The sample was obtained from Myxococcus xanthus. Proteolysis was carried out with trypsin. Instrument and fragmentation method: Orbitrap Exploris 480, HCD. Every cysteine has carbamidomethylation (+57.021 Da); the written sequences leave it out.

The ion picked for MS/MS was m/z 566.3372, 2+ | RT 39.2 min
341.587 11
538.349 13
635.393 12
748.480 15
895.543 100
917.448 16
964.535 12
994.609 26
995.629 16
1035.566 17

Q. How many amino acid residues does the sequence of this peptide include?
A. 9 residues in total.

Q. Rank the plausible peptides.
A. HVFLFSLLR, very strong, 99%

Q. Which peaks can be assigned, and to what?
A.
- 635.39: y5
- 748.48: y6
- 895.54: y7
- 994.61: y8

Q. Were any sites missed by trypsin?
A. None were missed.